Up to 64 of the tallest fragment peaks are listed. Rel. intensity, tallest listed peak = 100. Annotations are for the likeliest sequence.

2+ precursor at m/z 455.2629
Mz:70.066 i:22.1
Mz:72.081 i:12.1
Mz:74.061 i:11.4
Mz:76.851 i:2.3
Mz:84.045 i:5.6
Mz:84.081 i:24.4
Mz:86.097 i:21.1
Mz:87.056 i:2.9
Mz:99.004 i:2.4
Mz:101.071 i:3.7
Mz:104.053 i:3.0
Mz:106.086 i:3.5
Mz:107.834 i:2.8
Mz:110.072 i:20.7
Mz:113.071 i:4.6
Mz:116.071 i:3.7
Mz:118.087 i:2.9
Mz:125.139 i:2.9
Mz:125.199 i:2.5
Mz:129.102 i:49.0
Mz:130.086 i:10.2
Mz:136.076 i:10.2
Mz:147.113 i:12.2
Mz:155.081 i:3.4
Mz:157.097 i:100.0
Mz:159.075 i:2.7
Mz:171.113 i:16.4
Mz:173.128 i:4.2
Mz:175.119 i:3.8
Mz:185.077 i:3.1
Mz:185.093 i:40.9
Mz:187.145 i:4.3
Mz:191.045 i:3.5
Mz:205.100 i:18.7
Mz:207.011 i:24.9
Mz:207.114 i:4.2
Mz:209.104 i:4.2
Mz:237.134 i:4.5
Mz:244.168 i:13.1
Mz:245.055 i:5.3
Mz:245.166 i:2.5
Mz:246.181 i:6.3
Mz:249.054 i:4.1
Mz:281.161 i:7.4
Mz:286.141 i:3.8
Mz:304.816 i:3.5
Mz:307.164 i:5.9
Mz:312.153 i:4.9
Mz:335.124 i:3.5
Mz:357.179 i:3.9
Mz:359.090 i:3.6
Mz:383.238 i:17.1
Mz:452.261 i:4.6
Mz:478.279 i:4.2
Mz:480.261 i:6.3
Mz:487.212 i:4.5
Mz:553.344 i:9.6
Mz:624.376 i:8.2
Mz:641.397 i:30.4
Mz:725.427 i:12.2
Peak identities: y1 +K 147.113; y2 +V 246.181; y3 +H 383.238; y5 +VA 553.344; y6 +A 624.376; y7 +T 725.427; b2 +(+26)-SA 185.093; b3 +T 286.141; b4 +A 357.179; y1-18 129.102; y1-17 130.086; a2 157.097; internal-AV 171.113; internal-AH 209.104; internal-HV 237.134; imm(V) 72.081; imm(T) 74.061; imm(K-17) 84.081; imm(H) 110.072
Call: (+26)-SATAVAHVK
Estimated confidence: moderate, 70%
Lower-ranked matches: another sequence or form, very low, 30%

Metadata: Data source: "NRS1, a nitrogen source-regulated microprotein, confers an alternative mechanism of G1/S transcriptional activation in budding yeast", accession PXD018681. Taxonomy: Saccharomyces cerevisiae. The study characterizes NRS1 (YLR053c), a nitrogen-regulated microprotein that activates G1/S transcription in budding yeast. Anti-MYC immunoprecipitation followed by mass spectrometry compared an endogenously tagged Nrs1-13MYC strain with an untagged control strain to identify Nrs1 interaction partners. Freezer-mill lysis, anti-MYC immunoprecipitation on protein G Sepharose, SDS-PAGE whole-lane excision, in-gel trypsin digestion; C18 nanoLC (56-min gradient) on Q Exactive HF, top-15 data-dependent HCD. The peptides come from proteins digested with trypsin. Tandem mass spectra were obtained on Q Exactive HF.